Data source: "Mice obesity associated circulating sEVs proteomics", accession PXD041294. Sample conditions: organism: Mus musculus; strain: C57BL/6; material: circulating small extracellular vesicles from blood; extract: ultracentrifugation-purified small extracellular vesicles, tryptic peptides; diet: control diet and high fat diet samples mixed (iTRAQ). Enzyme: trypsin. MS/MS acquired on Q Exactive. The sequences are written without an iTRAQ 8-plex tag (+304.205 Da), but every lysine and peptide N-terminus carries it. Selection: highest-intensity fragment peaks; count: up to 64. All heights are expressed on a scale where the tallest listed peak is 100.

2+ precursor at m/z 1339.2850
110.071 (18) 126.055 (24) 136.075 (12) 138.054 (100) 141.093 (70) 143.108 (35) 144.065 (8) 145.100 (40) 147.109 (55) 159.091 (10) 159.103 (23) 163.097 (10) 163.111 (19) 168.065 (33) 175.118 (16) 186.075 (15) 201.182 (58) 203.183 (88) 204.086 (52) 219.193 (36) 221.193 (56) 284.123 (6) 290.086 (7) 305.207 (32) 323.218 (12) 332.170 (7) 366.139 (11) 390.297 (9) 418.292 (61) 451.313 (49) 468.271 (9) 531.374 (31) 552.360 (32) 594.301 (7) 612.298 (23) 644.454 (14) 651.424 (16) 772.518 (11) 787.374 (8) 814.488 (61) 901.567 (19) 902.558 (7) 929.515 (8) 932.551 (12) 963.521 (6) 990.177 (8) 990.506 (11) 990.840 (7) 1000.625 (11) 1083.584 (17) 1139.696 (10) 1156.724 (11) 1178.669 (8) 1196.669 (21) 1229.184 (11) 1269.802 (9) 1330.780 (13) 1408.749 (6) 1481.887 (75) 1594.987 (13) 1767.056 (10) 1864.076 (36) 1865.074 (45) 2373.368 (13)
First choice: LLLQEVRLPDLPGN[Deamidated]YVTK
Conf.: confident
Mass error: -4.5 ppm
Cleavages seen: 15 of 17
Precursor neutral mass: 2676.555 Da
Interpreted peaks: y_1 +K at 451.313, y_2 +T at 552.360, y_3 +V at 651.424, y_4 +Y at 814.488, y_5 +N[Deamidated] at 929.515, y_7 +PG at 1083.584, y_8 +L at 1196.669, y_10 +PD at 1408.749, b_1 +L at 418.292, b_2 +L at 531.374, b_3 +L at 644.454, b_4 +Q at 772.518, b_5 +E at 901.567, b_6 +V at 1000.625, b_7 +R at 1156.724, b_8 +L at 1269.802, b_10 +PD at 1481.887, b_11 +L at 1594.987, b_14 +PGN[Deamidated] at 1864.076, b_14²⁺ at 932.551, y_8-H2O at 1178.669, b_7-NH3 at 1139.696, a_1 at 390.297, precursor-NH3²⁺ at 1330.780, immonium Y at 136.075, whole tag at 305.207, b_14 isotope at 1865.074